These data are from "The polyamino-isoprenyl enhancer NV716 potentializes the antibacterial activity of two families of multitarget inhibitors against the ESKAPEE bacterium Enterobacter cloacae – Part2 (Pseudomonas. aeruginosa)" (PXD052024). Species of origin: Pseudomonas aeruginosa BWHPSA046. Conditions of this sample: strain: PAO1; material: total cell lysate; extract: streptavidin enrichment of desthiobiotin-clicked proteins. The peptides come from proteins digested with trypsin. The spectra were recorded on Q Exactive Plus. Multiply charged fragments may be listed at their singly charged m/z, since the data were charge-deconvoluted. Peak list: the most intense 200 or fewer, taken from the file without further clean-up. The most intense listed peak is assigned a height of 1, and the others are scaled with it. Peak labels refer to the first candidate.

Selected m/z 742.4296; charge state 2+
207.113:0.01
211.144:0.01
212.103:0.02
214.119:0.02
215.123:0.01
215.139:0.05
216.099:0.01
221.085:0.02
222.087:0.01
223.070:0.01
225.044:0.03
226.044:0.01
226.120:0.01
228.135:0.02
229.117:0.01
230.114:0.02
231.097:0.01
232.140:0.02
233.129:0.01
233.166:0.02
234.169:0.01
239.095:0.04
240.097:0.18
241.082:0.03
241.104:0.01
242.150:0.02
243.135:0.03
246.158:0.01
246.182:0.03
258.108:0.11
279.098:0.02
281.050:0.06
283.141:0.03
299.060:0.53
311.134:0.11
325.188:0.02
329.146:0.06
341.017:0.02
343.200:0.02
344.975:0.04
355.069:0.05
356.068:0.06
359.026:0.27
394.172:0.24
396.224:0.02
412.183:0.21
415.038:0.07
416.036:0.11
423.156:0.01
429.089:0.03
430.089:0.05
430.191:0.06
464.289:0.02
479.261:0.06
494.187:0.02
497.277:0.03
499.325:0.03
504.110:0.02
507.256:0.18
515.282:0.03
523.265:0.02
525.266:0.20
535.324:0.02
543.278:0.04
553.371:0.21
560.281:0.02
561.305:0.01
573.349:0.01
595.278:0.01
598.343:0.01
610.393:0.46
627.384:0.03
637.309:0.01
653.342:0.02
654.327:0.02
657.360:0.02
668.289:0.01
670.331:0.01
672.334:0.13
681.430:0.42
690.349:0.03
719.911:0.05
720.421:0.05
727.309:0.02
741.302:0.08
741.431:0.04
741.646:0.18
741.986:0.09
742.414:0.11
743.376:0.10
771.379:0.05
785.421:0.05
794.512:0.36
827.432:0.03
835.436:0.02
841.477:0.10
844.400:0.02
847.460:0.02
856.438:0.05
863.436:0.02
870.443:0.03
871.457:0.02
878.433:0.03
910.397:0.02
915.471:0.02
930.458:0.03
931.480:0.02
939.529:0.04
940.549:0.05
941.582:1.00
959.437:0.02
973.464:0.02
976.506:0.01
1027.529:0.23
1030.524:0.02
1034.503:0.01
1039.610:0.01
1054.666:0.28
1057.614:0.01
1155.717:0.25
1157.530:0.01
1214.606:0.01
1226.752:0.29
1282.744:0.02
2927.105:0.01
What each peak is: 246.182 [y2+ +VK] | 553.371 [y5+ +PPL] | 610.393 [y6+ +G] | 681.430 [y7+ +A] | 794.512 [y8+ +L] | 941.582 [y9+ +F] | 1054.666 [y10+ +I] | 1155.717 [y11+ +T] | 1226.752 [y12+ +A] | 258.108 [b2+ +EQ] | 329.146 [b3+ +A] | 430.191 [b4+ +T] | 543.278 [b5+ +I] | 690.349 [b6+ +F] | 931.480 [b9+ +LAG] | 240.097 [b2-H2O+] | 241.082 [b2-NH3+] | 311.134 [b3-H2O+] | 412.183 [b4-H2O+] | 525.266 [b5-H2O+] | 672.334 [b6-H2O+] | 785.421 [b7-H2O+] | 230.114 [a2+] | 515.282 [a5+] | 211.144 [int(PL)] | 215.139 [int(TI)] | 226.120 [int(AGP)] | 242.150 [int(LAG)] | 241.104 [b2-H2O+ isotope]
Candidate: EQATIFLAGPPLVK
Probability correct: 0.99
Also possible: none
Modified residues: none
Calculated mass: 1482.8446 Da
Backbone bonds with an ion: 9 of 13
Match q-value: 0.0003
Neutral mass: 1482.845 Da
Order not shown by the fragments: E1-Q2, P10-L12, V13-K14